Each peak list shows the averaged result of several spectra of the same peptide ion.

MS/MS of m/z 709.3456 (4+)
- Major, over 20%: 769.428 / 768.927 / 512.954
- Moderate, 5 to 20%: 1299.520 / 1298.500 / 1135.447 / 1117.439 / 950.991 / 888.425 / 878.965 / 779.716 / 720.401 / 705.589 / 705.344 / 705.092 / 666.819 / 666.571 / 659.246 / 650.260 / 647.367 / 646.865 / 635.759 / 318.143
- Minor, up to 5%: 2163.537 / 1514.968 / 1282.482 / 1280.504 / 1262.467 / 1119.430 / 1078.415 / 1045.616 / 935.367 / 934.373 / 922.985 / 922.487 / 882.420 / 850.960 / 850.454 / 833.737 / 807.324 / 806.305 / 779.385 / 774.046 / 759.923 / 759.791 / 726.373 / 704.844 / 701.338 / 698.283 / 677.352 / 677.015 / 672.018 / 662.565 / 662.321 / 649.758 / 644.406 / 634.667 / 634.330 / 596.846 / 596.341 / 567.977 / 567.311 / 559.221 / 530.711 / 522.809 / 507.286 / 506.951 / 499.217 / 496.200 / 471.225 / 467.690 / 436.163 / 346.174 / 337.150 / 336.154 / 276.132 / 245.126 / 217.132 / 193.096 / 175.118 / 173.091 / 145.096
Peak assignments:
a2 145.096
b2 173.091
y1 175.118
internal PF-CO 217.132
internal PF 245.126
internal FQ 276.132
b3-H2O 318.143
b3 336.154
internal PFT 346.174
internal C[Carbamidomethyl]FQ 436.163
a4 471.225
b4 499.217
y14+++ 512.954
y10++ 522.809
y15+++ 567.311
y11++ 596.341
y11++ iso1 596.846
y18+++ 634.330
y5 644.406
y12++ 646.865
y12++ iso1 647.367
b5 659.246
y19+++ 677.015
p-H2O++++ 704.844
p-NH3++++ 705.092
p-NH3++++ iso1 705.344
p-NH3++++ iso2 705.589
y13++ 720.401
y14-H2O++ 759.923
y14++ 768.927
y14++ iso1 769.428
y21+++ 779.385
y21+++ iso1 779.716
b6 806.305
y22+++ 833.737
y15++ 850.454
y15++ iso1 850.960
y16++ 878.965
y17++ 922.487
y17++ iso1 922.985
b7 934.373
y18++ 950.991
b9 1078.415
b10-H2O 1117.439
b10 1135.447
b11-H2O 1280.504
b11 1298.500
b11 iso1 1299.520
First choice: ATYYC[Carbamidomethyl]FQGSGYPFTFGGGTKVEIKR
Confidence in the match: secure, 99%
Modified residues: carbamidomethylation on C5; Calculated mass: 2833.3534 Da; Matched intensity: 82%

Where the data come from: The method of fragmentation was HCD.